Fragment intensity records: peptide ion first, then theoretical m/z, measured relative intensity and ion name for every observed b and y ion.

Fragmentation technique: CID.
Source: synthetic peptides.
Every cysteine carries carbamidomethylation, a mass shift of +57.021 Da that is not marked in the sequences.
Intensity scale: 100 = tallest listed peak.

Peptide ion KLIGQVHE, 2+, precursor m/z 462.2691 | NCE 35
148.06 3 y1
242.19 12 b2
285.12 28 y2
320.21 2 b6++
341.68 1 y6++
355.27 15 b3
384.19 11 y3
388.74 81 b7++
398.22 30 y7++
412.29 5 b4
512.25 3 y4
540.35 5 b5
569.27 54 y5
639.42 32 b6
682.35 100 y6
776.48 9 b7
795.44 68 y7

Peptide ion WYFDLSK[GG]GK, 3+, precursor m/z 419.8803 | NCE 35
147.11 7 y1
204.13 36 y2
223.64 6 y3++
267.16 55 y4++
323.70 100 y5++
350.15 25 b2
381.21 7 y6++
446.27 84 y3
454.75 62 y7++
497.22 5 b3
527.75 9 b7++
533.30 100 y4
536.28 47 y8++
556.26 7 b8++
612.25 52 b4
646.39 90 y5
725.33 23 b5
761.42 4 y6
812.36 2 b6

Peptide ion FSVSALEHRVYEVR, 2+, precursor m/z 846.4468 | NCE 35
274.19 48 y2
403.23 5 y3
421.21 1 b4
479.76 39 y7++
514.27 3 b9++
544.29 2 y8++
563.80 1 b10++
566.29 9 y4
600.83 2 y9++
605.33 2 b6
636.35 8 y10++
645.34 5 b11++
665.36 14 y5
679.86 5 y11++
709.86 22 b12++
729.40 6 y12++
734.37 20 b7
759.39 16 b13++
772.91 2 y13++
821.46 3 y6
871.43 4 b8
958.52 23 y7
1027.53 16 b9
1087.56 3 y8
1126.60 6 b10
1200.65 1 y9
1289.66 6 b11
1358.72 1 y11
1418.71 100 b12
1517.77 20 b13

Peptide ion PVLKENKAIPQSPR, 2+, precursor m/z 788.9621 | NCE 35
272.17 3 y2
310.21 3 b3
359.20 2 y3
438.31 3 b4
567.35 6 b5
570.31 4 y10++
584.32 100 y5
634.36 12 y11++
681.39 5 b6
690.90 22 y12++
697.40 18 y6
740.44 4 y13++
768.44 26 y7
809.49 8 b7
880.53 6 b8
896.53 8 y8
993.61 62 b9
1010.57 18 y9
1139.62 27 y10
1218.72 2 b11
1267.71 4 y11
1305.75 4 b12
1380.80 2 y12